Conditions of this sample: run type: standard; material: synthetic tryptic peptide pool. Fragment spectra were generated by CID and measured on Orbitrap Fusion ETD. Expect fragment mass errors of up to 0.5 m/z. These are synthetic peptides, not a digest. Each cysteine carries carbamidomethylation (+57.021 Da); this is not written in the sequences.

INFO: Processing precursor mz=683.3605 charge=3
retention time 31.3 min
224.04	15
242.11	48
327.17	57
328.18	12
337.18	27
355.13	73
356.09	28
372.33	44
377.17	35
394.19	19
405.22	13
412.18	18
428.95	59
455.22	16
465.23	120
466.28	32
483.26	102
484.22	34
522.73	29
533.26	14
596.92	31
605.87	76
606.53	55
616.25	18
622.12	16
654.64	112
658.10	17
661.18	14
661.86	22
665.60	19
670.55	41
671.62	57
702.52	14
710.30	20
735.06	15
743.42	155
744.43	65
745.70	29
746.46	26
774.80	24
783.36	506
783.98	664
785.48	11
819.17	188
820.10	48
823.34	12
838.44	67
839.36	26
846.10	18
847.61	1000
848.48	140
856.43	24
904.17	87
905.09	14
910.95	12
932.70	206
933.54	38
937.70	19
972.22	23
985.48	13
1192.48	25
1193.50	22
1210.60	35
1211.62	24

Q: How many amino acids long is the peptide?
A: Number of residues: 19.

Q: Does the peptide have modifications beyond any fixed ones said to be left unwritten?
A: No, there is none to report.

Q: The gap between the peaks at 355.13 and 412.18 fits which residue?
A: The match is glycine (G): gap 57.05, residue mass 57.02.

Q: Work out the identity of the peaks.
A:
y6 743.42
y6++ 372.33
y7 +I 856.43
y7++ 428.95
y10 +PQE 1210.60
y10++ 605.87
y11++ +E 670.55
y13++ +PE 783.36
y14++ +A 819.17
y15++ +G 847.61
y16++ +L 904.17
y17++ +G 932.70
y18+++ +P 654.64
b3 +SPG 242.11
b4 +L 355.13
b5 +G 412.18
b6 +A 483.26
b12 1192.48
b4-H2O 337.18
b6-H2O 465.23
a4 327.17
b6-H2O isotope 466.28
b6 isotope 484.22
y6 isotope 744.43
b12 isotope 1193.50
y10 isotope 1211.62

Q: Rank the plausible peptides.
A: SPGLGAPEEPQEIPLKTER, probability 0.99

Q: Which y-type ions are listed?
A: y6, y7, y10, y11, y13, y14, y15, y16, y17 and y18.

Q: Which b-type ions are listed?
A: b3, b4, b5, b6 and b12.

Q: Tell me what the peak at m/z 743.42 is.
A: The identity of the m/z 743.42 peak is y6: the last 6 residues (PLKTER), charge 1+.